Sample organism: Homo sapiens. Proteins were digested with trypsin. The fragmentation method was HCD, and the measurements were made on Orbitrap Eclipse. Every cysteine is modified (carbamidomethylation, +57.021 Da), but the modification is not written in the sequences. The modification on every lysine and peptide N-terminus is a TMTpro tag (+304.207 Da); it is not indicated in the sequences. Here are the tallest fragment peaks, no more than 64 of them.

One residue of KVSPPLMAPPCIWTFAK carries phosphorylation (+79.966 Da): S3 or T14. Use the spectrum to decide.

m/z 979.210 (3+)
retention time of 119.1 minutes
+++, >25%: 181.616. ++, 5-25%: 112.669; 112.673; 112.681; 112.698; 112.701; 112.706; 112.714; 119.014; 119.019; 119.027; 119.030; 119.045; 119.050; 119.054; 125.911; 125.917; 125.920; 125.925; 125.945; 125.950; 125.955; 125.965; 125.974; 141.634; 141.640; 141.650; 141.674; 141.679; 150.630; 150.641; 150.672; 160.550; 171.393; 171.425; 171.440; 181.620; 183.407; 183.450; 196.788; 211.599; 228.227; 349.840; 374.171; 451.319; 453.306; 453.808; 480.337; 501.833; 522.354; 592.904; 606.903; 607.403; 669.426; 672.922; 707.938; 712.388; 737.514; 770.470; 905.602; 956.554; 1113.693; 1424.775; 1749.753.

The modification is assigned to S3: KVS[+79.9663]PPLMAPPCIWTFAK. Evidence: y9++ at 712.388, y4 at 770.470 and y5 at 956.554. Fits S3. Does not fit T14.

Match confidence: 99%
Fragment annotation: 451.32 y1 +K, 522.35 y2 +A, 669.43 y3 +F, 770.47 y4 +T, 956.55 y5 +W, 712.39 y9++, 737.51 b1 +K, 905.60 b3-H3PO4, 453.31 b3-H3PO4++, 501.83 b4-H3PO4++, 606.90 b6-H3PO4++, 1424.78 b7-NH3, 707.94 b8-H3PO4++, 607.40 b6-H3PO4++ iso1